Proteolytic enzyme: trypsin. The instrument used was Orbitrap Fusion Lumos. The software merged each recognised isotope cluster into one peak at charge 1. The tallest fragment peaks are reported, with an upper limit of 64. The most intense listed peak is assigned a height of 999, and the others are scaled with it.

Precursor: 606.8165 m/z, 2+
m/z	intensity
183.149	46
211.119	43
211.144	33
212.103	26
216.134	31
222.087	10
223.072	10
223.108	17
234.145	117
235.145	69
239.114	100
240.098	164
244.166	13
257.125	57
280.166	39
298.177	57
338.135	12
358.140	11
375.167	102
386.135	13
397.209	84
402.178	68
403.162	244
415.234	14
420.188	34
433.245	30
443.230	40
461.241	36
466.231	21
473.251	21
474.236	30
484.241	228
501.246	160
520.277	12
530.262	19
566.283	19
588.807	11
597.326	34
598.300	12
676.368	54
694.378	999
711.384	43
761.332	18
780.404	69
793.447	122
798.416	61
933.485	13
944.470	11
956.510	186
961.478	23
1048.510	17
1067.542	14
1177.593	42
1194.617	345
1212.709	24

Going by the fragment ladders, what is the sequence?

Charge 2+ and m/z 606.8165 put the neutral mass of the precursor at 1211.618 Da.

y series read C-terminus first; origin at water plus a proton (19.018):
y2 234.145: +215.127 = a gap that fits K + S (order open)
y3 397.209: +163.064 = Y
y4 484.241: +87.032 = S
y5 597.326: +113.085 = L/I
y6 694.378: +97.052 = P
y7 793.447: +99.069 = V
y8 956.510: +163.063 = Y
Last y ion to MH+: 256.12 = tentatively Q + Q

From the N-terminus, the b series, with one proton (1.007) as its origin:
b2 257.125: +256.118 = tentatively Q + Q
b3 420.188: +163.063 = Y

The steps fix <256.118>YVPLSY<215.127>, where a mass stands for residues that they leave open. L stands for leucine or isoleucine, which have the same mass.

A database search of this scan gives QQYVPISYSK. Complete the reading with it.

QQ weighs 256.117, for the gap of 256.118.
SK weighs 215.127, for the gap of 215.127.
Total: 1211.619 Da calculated, 1211.618 Da from the precursor.

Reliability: 0.99
Matched peaks: y6 at 694.378; b3-NH3 at 403.162; y4 at 484.241; y8 at 956.510; b2-NH3 at 240.098; b4-H2O at 501.246; y7 at 793.447; y2 at 234.145; b2-H2O at 239.114; y3 at 397.209; b3-H2O at 402.178; b7-H2O at 798.416; PIS internal at 298.177; b2 at 257.125; y6-H2O at 676.368; PI-CO internal at 183.149; b6-H2O at 711.384; PIS-H2O internal at 280.166; PISY internal at 461.241; b3 at 420.188; y5 at 597.326; PI internal at 211.144; y2-H2O at 216.134; b8-H2O at 961.478; y4-H2O at 466.231; b9-H2O at 1048.510; y9-NH3 at 1067.542; p-NH3++ at 598.300; SYS internal at 338.135